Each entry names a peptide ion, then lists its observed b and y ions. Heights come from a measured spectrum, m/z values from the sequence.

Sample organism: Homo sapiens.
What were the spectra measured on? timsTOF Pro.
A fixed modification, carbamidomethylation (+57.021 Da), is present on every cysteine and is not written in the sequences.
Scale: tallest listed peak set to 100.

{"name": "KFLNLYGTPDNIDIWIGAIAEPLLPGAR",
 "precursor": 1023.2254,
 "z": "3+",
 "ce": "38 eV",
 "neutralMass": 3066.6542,
 "moz": [303.178, 362.229, 389.255, 400.230, 503.298, 513.314, 518.811, 554.330, 616.382, 632.322, 639.382, 723.451, 732.422, 746.378, 779.445, 802.920, 836.466, 852.494, 895.959, 923.531, 937.514, 952.501, 981.012, 1016.531, 1017.555, 1036.615, 1073.073, 1107.652, 1108.591, 1164.674, 1173.112, 1277.758, 1278.181, 1334.723, 1376.721, 1447.279, 1491.748, 1604.832],
 "ab": [17.7, 69.3, 53.9, 63.8, 19.2, 19.2, 32.8, 30.0, 19.8, 43.7, 29.1, 100.0, 32.8, 31.6, 41.8, 39.6, 18.6, 57.9, 15.5, 64.1, 30.0, 13.6, 43.0, 36.8, 43.0, 36.8, 21.1, 18.9, 34.1, 41.5, 27.9, 17.3, 25.7, 31.9, 16.7, 21.4, 14.2, 21.7],
 "ion": ["y3", "y7(2+)", "b3", "y4", "b4", "y5", "y10(2+)", "y11(2+)", "b5", "b11(2+)", "y13(2+)", "y7", "y14(2+)", "b13(2+)", "b6", "b14(2+)", "b7", "y8", "b15(2+)", "y9", "b8", "b16(2+)", "b17(2+)", "b18(2+)", "y19(2+)", "y10", "b19(2+)", "y11", "b20(2+)", "y12", "b21(2+)", "y13", "b23(2+)", "b24(2+)", "b12", "b27(2+)", "b13", "b14"]}

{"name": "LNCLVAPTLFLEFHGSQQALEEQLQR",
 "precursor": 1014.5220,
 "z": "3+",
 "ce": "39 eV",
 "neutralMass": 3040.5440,
 "moz": [388.165, 501.249, 600.317, 671.354, 673.363, 762.382, 835.916, 915.489, 956.979, 1030.513, 1186.106, 1221.624, 1271.158, 1327.700, 1329.676, 1407.716, 1655.861],
 "ab": [53.6, 46.4, 80.1, 70.7, 37.6, 53.0, 5.5, 23.2, 61.9, 55.2, 51.4, 48.6, 100.0, 16.6, 45.8, 42.5, 31.5],
 "ion": ["b3", "b4", "b5", "b6", "y5", "y13(2+)", "y14(2+)", "y7", "y16(2+)", "y17(2+)", "y20(2+)", "y21(2+)", "y22(2+)", "y23(2+)", "y11", "y24(2+)", "b14"]}

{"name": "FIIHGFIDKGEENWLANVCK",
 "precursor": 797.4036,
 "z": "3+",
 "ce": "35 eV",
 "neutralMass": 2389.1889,
 "moz": [591.292, 693.856, 704.376, 715.393, 781.867, 828.477, 838.409, 843.917, 890.455, 900.459, 911.943, 935.978, 943.504, 992.999, 1004.498, 1008.983, 1042.534, 1065.526, 1071.599, 1122.549, 1133.541, 1319.605],
 "ab": [56.2, 78.5, 63.2, 6.9, 100.0, 42.4, 29.2, 99.3, 76.4, 73.6, 36.1, 54.2, 66.7, 50.0, 31.9, 50.7, 57.6, 63.2, 30.6, 59.7, 20.8, 68.1],
 "ion": ["y5", "b12(2+)", "y6", "b6", "y13(2+)", "b7", "y14(2+)", "b14(2+)", "y7", "b15(2+)", "y15(2+)", "b16(2+)", "b8", "b17(2+)", "y8", "y17(2+)", "b18(2+)", "y18(2+)", "b9", "b19(2+)", "y9", "y11"]}

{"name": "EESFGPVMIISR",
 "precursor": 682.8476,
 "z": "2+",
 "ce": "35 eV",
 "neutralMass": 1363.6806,
 "moz": [259.092, 262.151, 375.235, 488.319, 550.214, 619.360, 718.428, 815.481, 872.502, 1019.571, 1103.544, 1106.603],
 "ab": [36.1, 34.7, 55.6, 56.9, 26.4, 31.0, 36.6, 17.6, 100.0, 30.6, 25.9, 29.6],
 "ion": ["b2", "y2", "y3", "y4", "b5", "y5", "y6", "y7", "y8", "y9", "b10", "y10"]}

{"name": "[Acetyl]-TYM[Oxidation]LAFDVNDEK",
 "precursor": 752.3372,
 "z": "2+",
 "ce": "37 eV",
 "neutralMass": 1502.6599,
 "moz": [391.182, 505.225, 604.294, 785.354, 866.389, 937.426, 1228.519],
 "ab": [100.0, 86.1, 85.4, 45.4, 60.8, 38.5, 60.8],
 "ion": ["y3", "y4", "y5", "b6", "y7", "y8", "b10"]}

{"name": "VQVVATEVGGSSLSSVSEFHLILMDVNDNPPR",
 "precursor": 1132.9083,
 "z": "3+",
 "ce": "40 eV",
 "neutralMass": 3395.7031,
 "moz": [369.224, 426.271, 483.267, 497.308, 598.356, 727.398, 826.467, 883.488, 940.510, 1027.542, 1057.473, 1114.084, 1142.076, 1170.557, 1257.618, 1286.129, 1400.185, 1401.722, 1450.708, 1486.227, 1585.295],
 "ab": [37.6, 58.8, 32.1, 52.7, 43.6, 49.1, 70.9, 54.0, 27.9, 46.1, 27.3, 68.5, 57.0, 49.7, 58.8, 49.7, 100.0, 6.1, 50.3, 57.0, 24.9],
 "ion": ["y3", "b4", "y4", "b5", "b6", "b7", "b8", "b9", "b10", "b11", "y9", "b22(2+)", "y20(2+)", "y10", "y23(2+)", "y24(2+)", "y26(2+)", "b15", "y27(2+)", "y28(2+)", "y30(2+)"]}

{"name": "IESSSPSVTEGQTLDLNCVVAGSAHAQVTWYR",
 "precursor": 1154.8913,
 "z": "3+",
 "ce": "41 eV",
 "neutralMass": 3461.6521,
 "moz": [504.230, 625.309, 688.315, 723.368, 787.383, 852.436, 888.431, 1017.474, 1060.532, 1074.495, 1223.600, 1338.645, 1431.696],
 "ab": [27.9, 50.0, 100.0, 59.7, 30.5, 48.7, 16.9, 76.6, 31.2, 57.1, 41.6, 63.0, 35.7],
 "ion": ["b5", "y4", "b7", "y13(2+)", "b8", "y6", "b9", "b10", "y8", "b11", "y22(2+)", "y24(2+)", "y26(2+)"]}

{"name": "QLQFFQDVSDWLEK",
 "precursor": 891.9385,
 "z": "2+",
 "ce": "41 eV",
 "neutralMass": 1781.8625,
 "moz": [242.150, 276.155, 370.208, 389.239, 517.277, 575.319, 664.345, 777.378, 792.404, 876.446, 907.431, 991.473, 1119.532, 1266.600, 1394.638, 1413.668, 1541.727],
 "ab": [95.9, 66.7, 67.3, 65.3, 43.5, 78.2, 46.9, 85.7, 80.3, 74.2, 41.5, 100.0, 39.5, 95.2, 38.8, 18.4, 38.1],
 "ion": ["b2", "y2", "b3", "y3", "b4", "y4", "b5", "y6", "b6", "y7", "b7", "y8", "y9", "y10", "b11", "y11", "y12"]}

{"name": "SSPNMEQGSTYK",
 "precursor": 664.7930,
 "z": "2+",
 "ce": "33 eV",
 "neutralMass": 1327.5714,
 "moz": [555.277, 683.336, 812.378, 943.419, 1057.462],
 "ab": [100.0, 64.6, 48.0, 52.7, 7.9],
 "ion": ["y5", "y6", "y7", "y8", "y9"]}

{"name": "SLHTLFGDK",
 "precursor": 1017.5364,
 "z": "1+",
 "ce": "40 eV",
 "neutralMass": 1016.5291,
 "moz": [439.230, 466.230, 579.314, 680.361, 699.382, 756.404, 817.420, 871.431],
 "ab": [50.0, 69.8, 92.4, 100.0, 88.7, 33.0, 49.0, 60.4],
 "ion": ["b4", "y4", "y5", "y6", "b6", "b7", "y7", "b8"]}

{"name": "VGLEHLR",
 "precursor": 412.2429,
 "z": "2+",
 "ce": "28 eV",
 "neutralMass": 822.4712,
 "moz": [270.181, 288.203, 399.224, 425.262, 536.283, 554.305, 649.367, 667.389, 724.410],
 "ab": [3.6, 9.1, 1.4, 39.4, 1.4, 55.3, 1.3, 23.1, 100.0],
 "ion": ["b3", "y2", "b4", "y3", "b5", "y4", "b6", "y5", "y6"]}